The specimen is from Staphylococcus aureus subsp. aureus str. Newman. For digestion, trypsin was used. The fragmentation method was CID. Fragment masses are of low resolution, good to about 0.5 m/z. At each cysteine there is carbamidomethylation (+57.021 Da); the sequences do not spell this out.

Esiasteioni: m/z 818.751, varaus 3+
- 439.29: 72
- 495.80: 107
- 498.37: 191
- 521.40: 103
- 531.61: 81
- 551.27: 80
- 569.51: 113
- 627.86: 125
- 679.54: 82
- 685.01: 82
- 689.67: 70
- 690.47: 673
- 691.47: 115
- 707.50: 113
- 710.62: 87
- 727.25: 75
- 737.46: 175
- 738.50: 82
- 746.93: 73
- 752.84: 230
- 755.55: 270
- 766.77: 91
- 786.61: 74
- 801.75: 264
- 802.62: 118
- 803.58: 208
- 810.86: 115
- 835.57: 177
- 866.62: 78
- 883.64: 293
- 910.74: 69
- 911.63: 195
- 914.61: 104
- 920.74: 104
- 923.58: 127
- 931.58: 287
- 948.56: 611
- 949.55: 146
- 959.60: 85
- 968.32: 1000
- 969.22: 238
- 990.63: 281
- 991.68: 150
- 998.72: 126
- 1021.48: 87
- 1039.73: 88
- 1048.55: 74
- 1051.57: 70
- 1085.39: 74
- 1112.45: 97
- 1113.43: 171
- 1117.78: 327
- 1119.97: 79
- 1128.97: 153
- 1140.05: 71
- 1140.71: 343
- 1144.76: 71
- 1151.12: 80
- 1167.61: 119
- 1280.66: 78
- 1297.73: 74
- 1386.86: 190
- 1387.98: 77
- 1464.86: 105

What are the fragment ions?
y17(2+) 968.32
y6 737.46
y20(2+) 1128.97
y7 923.58
y9 1167.61
b15(2+) 766.77
b19(2+) 1021.48
y6 isotope 738.50
b11(2+) 531.61
y4 551.27
y10 1280.66
b20(2+) 1085.39

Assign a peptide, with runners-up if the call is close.
VVANK[+8.0142]PASGTQIIDEWGEHQMK[+8.0142] (very strong)

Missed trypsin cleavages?
It has none.

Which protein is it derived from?
Phosphopentomutase (deoB, A6QDC3), residues 124 to 145.

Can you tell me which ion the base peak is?
The ion observed at m/z 968.32 is y17(2+). It represents the last 17 residues (PASGTQIIDEWGEHQMK), charge 2+.